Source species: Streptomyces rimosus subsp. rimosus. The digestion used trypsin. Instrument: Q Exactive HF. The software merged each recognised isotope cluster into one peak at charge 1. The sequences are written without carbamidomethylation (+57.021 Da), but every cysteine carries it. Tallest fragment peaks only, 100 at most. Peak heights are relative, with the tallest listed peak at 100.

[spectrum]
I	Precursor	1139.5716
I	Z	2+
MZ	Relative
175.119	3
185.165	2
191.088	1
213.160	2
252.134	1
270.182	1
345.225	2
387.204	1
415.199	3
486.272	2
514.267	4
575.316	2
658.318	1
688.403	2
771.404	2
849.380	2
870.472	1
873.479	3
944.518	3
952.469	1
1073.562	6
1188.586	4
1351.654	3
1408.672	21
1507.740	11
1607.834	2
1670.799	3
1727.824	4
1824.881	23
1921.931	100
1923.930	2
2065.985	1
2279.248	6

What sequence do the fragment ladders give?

The 2+ precursor at m/z 1139.5716 corresponds to a neutral mass of 2277.129 Da.

y series, read from the C-terminus, starting from water plus a proton (19.018):
y1 175.119: +156.101 = R
y3 345.225: +170.106 = a gap consistent with A + V, or G + L/I
y5 575.316: +230.091 = a gap consistent with E + T, or M + V
y6 688.403: +113.087 = L/I
y8 873.479: +185.076 = a gap consistent with A + N, or G + Q
y9 944.518: +71.039 = A
y10 1073.562: +129.044 = E
y11 1188.586: +115.024 = D
y12 1351.654: +163.068 = Y
y13 1408.672: +57.018 = G
y14 1507.740: +99.068 = V
y15 1670.799: +163.059 = Y
y16 1727.824: +57.025 = G
y17 1824.881: +97.057 = P
y18 1921.931: +97.050 = P
y20 2065.985: +144.054 = a gap consistent with G + S
From the final y ion to the full peptide (MH+): 212.15 = a gap consistent with L/I + V

b ladder (N-terminus first), start = proton (1.007):
b2 213.160: +212.153 = a gap consistent with L/I + V
b3 270.182: +57.022 = G
b 771.404: +501.222 = a stretch of undetermined residues
b 870.472: +99.068 = V

Given the precursor mass, the b ion at 270.182 and the y ion at 1921.931 break bonds that are 87.03 apart: S

These singly charged ions give only part of the sequence: [gap 212.153]GSPPGYVGYDEA[gap 185.076]L[gap 230.091][gap 170.106]R. Any L could be I.

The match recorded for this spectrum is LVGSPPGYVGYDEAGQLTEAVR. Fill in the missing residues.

212.153 = LV (calculated 212.152)
185.076 = GQ (calculated 185.080)
230.091 = TE (calculated 230.090)
170.106 = AV (calculated 170.106)
The peptide's calculated mass is 2277.128 Da.

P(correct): 0.99
Matched peaks:
  175.119 y1
  345.225 y3
  575.316 y5
  688.403 y6
  873.479 y8
  944.518 y9
  1073.562 y10
  1188.586 y11
  1351.654 y12
  1408.672 y13
  1507.740 y14
  1670.799 y15
  1727.824 y16
  1824.881 y17
  1921.931 y18
  2065.985 y20
  213.160 b2
  270.182 b3
  771.404 b8
  870.472 b9
  952.469 y18-H2O 2+
  185.165 a2
  252.134 internal PPG
  415.199 internal PPGY
  514.267 internal PPGYV